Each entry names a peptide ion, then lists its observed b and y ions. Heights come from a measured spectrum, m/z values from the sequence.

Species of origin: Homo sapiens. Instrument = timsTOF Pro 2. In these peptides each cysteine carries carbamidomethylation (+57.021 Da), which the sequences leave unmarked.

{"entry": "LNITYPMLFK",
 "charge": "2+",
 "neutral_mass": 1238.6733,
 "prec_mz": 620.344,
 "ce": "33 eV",
 "peak_mz": [228.134, 294.181, 407.265, 538.306, 635.359, 798.422, 899.470, 1012.554, 1126.597],
 "intensity": [31.1, 39.4, 29.2, 43.7, 100.0, 44.8, 31.4, 27.4, 42.6],
 "annotation": ["b2+", "y2+", "y3+", "y4+", "y5+", "y6+", "y7+", "y8+", "y9+"]}

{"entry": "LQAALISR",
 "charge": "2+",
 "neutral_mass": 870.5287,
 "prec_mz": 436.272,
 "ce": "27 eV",
 "peak_mz": [262.151, 313.187, 375.235, 488.319, 559.356, 630.393, 758.452],
 "intensity": [11.5, 31.6, 62.7, 34.4, 100.0, 56.9, 31.6],
 "annotation": ["y2+", "b3+", "y3+", "y4+", "y5+", "y6+", "y7+"]}

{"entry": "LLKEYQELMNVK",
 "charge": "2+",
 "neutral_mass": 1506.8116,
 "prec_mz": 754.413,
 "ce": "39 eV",
 "peak_mz": [246.181, 355.270, 360.224, 484.313, 491.265, 604.349, 647.376, 733.391, 775.435, 861.450, 904.477, 1017.562, 1024.513, 1148.602, 1153.556, 1262.645, 1281.651, 1361.713, 1394.735],
 "intensity": [29.1, 38.5, 28.8, 14.9, 27.5, 38.2, 26.7, 100.0, 8.4, 13.6, 28.3, 24.9, 43.7, 37.7, 62.1, 25.9, 21.2, 21.7, 16.0],
 "annotation": ["y2+", "b3+", "y3+", "b4+", "y4+", "y5+", "b5+", "y6+", "b6+", "y7+", "b7+", "b8+", "y8+", "b9+", "y9+", "b10+", "y10+", "b11+", "y11+"]}

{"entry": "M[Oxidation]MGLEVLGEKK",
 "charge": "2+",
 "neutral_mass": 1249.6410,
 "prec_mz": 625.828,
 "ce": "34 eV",
 "peak_mz": [275.208, 279.083, 336.105, 461.272, 574.356, 578.231, 673.424, 677.300, 802.467, 972.572, 976.448, 1103.613, 1104.543],
 "intensity": [70.5, 38.5, 100.0, 71.0, 34.0, 60.0, 33.0, 23.0, 22.0, 45.5, 20.0, 9.0, 49.0],
 "annotation": ["y2+", "b2+", "b3+", "y4+", "y5+", "b5+", "y6+", "b6+", "y7+", "y9+", "b9+", "y10+", "b10+"]}

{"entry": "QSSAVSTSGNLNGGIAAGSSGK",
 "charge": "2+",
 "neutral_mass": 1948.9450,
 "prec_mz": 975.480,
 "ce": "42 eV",
 "peak_mz": [473.235, 506.257, 577.294, 804.421, 1031.548, 1145.591, 1146.539, 1373.666, 1390.692, 1444.703, 1477.724, 1647.830],
 "intensity": [54.4, 48.3, 68.1, 31.9, 100.0, 55.5, 45.6, 4.9, 49.4, 34.1, 34.6, 42.8],
 "annotation": ["b5+", "y6+", "y7+", "y10+", "y12+", "y13+", "b12+", "b15+", "y16+", "b16+", "y17+", "y19+"]}

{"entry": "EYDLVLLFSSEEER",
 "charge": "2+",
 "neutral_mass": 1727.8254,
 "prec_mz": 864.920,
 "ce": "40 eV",
 "peak_mz": [293.113, 408.140, 433.204, 521.224, 562.247, 620.293, 649.279, 733.377, 736.311, 846.461, 883.379, 993.529, 996.463, 1109.547, 1208.616, 1321.700, 1436.727],
 "intensity": [31.9, 60.2, 29.7, 36.2, 31.1, 42.9, 31.6, 37.0, 43.8, 31.1, 87.0, 27.1, 32.2, 100.0, 25.7, 19.8, 44.6],
 "annotation": ["b2+", "b3+", "y3+", "b4+", "y4+", "b5+", "y5+", "b6+", "y6+", "b7+", "y7+", "b8+", "y8+", "y9+", "y10+", "y11+", "y12+"]}

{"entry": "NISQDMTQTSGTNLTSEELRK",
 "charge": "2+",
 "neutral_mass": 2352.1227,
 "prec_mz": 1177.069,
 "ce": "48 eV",
 "peak_mz": [416.298, 1019.446, 1089.590, 1435.739, 1664.845],
 "intensity": [72.1, 26.2, 72.9, 100.0, 48.4],
 "annotation": ["y3+", "b9+", "y9+", "y13+", "y15+"]}